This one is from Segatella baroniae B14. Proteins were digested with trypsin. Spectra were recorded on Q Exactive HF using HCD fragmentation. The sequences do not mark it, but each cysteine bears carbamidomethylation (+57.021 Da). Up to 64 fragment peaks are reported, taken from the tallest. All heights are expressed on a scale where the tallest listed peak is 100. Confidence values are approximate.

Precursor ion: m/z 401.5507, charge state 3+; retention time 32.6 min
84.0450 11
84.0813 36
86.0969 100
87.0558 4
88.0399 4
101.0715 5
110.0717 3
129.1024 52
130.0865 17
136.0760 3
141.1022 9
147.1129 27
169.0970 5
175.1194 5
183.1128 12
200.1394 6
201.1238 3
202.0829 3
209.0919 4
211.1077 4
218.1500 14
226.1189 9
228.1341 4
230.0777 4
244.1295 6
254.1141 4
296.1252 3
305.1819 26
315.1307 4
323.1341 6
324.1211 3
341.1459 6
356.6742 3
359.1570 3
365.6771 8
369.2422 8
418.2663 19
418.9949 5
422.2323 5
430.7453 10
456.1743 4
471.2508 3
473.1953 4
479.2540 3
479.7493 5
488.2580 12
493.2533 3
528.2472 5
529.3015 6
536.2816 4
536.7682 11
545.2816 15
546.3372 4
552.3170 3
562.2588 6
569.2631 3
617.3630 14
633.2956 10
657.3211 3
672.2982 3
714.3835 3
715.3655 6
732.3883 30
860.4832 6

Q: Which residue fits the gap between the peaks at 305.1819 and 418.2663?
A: The spacing comes out at 113.0844. That corresponds to leucine or isoleucine (L/I), residue mass 113.0841.

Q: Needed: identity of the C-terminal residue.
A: Lysine, written K.

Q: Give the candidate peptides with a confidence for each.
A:
1) LNDKDAQLSAK (confidence 0.99)

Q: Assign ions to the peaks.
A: L/I immonium at 86.0969, y1-H2O at 129.1024, K-NH3 immonium at 84.0813, y7 at 732.3883, y1 at 147.1129, y3 at 305.1819, y4 at 418.2663, y1-NH3 at 130.0865, y10^2 at 545.2816, y6 at 617.3630, y2 at 218.1500, y9^2 at 488.2580, y10-NH3^2 at 536.7682, Q-NH3 immonium at 84.0450, y8^2 at 430.7453, y5-NH3 at 529.3015, a2 at 200.1394, y7-NH3 at 715.3655, y8 at 860.4832, int(DK) at 244.1295, y8-NH3^2 at 422.2323, Q immonium at 101.0715, y9-NH3^2 at 479.7493, b2-NH3 at 211.1077, N immonium at 87.0558, int(NDKD) at 473.1953, D immonium at 88.0399, b2 at 228.1341, int(DAQ) at 315.1307, int(ND) at 230.0777, b9^2 at 493.2533, int(DKD) at 359.1570, int(ND-CO) at 202.0829, b6 at 657.3211, y2-NH3 at 201.1238, y9-H2O^2 at 479.2540, y7-H2O at 714.3835